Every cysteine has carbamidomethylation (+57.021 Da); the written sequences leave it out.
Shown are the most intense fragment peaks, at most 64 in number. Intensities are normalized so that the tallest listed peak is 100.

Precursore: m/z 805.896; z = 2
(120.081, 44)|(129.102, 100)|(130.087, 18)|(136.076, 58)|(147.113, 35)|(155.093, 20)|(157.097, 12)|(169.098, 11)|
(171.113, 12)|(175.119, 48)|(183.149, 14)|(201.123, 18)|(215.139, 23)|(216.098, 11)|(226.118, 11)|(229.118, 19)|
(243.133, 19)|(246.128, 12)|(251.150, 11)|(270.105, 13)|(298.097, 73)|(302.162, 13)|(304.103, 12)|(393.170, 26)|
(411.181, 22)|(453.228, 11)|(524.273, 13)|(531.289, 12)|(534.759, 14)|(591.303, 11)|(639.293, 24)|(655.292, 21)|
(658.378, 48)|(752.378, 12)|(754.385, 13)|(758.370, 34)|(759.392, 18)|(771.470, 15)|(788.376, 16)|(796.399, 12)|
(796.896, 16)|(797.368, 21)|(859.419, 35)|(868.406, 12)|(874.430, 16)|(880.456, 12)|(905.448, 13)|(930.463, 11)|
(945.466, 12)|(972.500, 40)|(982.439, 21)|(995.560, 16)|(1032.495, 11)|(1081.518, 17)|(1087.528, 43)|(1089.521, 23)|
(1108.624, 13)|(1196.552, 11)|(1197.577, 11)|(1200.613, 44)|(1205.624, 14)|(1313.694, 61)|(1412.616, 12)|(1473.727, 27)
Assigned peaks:
175.119  y1
758.370  y6
859.419  y7
972.500  y8
1087.528  y9
1200.613  y10
1313.694  y11
1473.727  y12
298.097  b2
411.181  b3
639.293  b5
752.378  b6
393.170  b3-H2O
270.105  a2
796.896  precursor-H2O++
Proposed sequence: HCLLDITPEEVER 99%
Calculated monoisotopic mass: 1609.7770 Da | Share of listed intensity explained: 36% | Observed mass: 1609.777 Da | Order not fixed by the main ion series: P8-E12

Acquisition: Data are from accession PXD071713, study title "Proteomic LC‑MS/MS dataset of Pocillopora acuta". Organism: Pocillopora acuta. Conditions of this sample: material: whole larvae (pool of 10); time: stage 4 settler. The digesting enzyme was trypsin. Instrument and fragmentation method: Q Exactive HF, HCD.